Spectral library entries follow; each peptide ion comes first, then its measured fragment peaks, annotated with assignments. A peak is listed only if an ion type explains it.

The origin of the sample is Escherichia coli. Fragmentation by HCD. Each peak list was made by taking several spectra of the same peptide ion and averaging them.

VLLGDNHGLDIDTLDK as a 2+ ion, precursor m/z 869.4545
BEGIN PEAKS
110.071	67 <Imm-H>
129.102	65 <y1-H2O>
130.086	48 <y1-NH3>
147.113	82 <y1>
185.165	100 <a2>
187.144	25 <internal TL-CO>
197.128	16 <internal TL-H2O>
213.160	85 <b2>
215.139	16 <internal TL>
244.130	20 <y2-H2O>
262.139	95 <y2>
375.224	24 <y3>
423.201	17 <internal HGLD>
476.276	36 <y4>
591.299	17 <y5>
704.386	15 <y6>
989.520	17 <y9>
1034.531	18 <b10>
END PEAKS
Confidence: 0.99

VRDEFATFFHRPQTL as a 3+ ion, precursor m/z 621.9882
BEGIN PEAKS
110.071	31 <Imm-H>
120.081	100 <b2-NH3++>
226.119	12 <internal PQ>
376.214	11 <y6++>
500.247	19 <b4>
614.365	18 <y5>
647.316	23 <b5>
690.356	12 <a6>
718.351	23 <b6>
751.421	38 <y6>
791.406	10 <a7>
801.385	17 <b7-H2O>
819.400	21 <b7>
898.490	29 <y7>
938.474	13 <a8>
966.470	13 <b8>
1045.558	11 <y8>
END PEAKS
Confidence: 0.99

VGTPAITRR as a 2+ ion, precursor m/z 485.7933
BEGIN PEAKS
70.066	50 <Imm-P>
72.082	37 <Imm-V>
74.061	24 <Imm-T>
86.097	44 <Imm-L/I>
112.087	12 <Imm-R-NH3>
129.103	50 <a2>
157.097	18 <b2>
159.077	8 <internal GT>
169.097	8 <internal PA>
175.119	51 <y1>
258.145	11 <b3>
348.712	28 <y6-NH3++>
357.225	100 <y6++>
399.239	6 <y7-NH3++>
407.749	16 <y7++>
436.260	16 <y8++>
476.789	32 <precursor-H2O++>
528.327	6 <y4-NH3>
539.330	6 <internal PAITR>
599.364	7 <y5-NH3>
696.416	16 <y6-NH3>
713.442	17 <y6>
796.469	7 <b8>
END PEAKS
Confidence: 0.99

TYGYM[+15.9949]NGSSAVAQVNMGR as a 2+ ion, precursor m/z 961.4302
BEGIN PEAKS
136.076	20 <Imm-Y>
175.119	12 <y1>
232.141	28 <y2>
237.124	38 <a2>
262.086	8 <internal M[+15.9949]N>
265.118	22 <b2>
322.140	36 <b3>
363.181	16 <y3>
368.128	9 <internal GYM[+15.9949]>
457.209	20 <a4>
477.224	57 <y4>
485.202	12 <b4>
576.293	39 <y5>
614.227	9 <b5-H2O>
704.352	36 <y6>
775.388	100 <y7>
786.278	8 <b7-NH3>
874.457	43 <y8>
929.434	13 <precursor-CH4SO++>
945.494	33 <y9>
1032.527	45 <y10>
1119.554	26 <y11>
1176.577	41 <y12>
1290.623	46 <y13>
1373.646	11 <y14-CH4SO>
1437.646	16 <y14>
END PEAKS
Confidence: 0.99